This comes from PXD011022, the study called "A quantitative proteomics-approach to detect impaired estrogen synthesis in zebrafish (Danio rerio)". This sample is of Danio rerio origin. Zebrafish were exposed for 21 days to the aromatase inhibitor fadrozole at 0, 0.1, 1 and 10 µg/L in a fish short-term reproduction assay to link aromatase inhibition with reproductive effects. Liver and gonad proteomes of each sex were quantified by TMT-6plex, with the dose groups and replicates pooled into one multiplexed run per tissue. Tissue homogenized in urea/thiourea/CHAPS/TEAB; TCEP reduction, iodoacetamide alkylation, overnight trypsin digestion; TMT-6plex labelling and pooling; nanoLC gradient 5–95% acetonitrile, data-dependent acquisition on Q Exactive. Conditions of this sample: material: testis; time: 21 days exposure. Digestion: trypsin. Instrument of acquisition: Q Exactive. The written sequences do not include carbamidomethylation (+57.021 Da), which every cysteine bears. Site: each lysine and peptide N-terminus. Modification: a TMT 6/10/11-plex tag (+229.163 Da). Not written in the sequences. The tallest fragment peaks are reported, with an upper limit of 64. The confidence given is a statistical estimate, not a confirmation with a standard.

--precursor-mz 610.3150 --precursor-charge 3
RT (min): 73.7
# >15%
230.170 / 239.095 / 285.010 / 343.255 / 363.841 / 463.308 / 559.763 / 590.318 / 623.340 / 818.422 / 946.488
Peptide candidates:
1. LCSIDQM[Oxidation]LCSK (99%)
PTMs: oxidation on M7
Molecular formula: C70[13C]8H135N17[15N]2O24S3
Precursor mass error: -3.7 ppm
Matched intensity: 77%
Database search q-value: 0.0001
Protein match: Cochlin isoform X1 (coch, A0AC58HMA5)
Protein's organism: Danio rerio
Observed mass: 1827.923 Da
Fragment annotation:
- whole tag, 230.170
- y2, 463.308
- y3, 623.340
- b5, 818.422
- b3, 590.318
- b6, 946.488
- b1, 343.255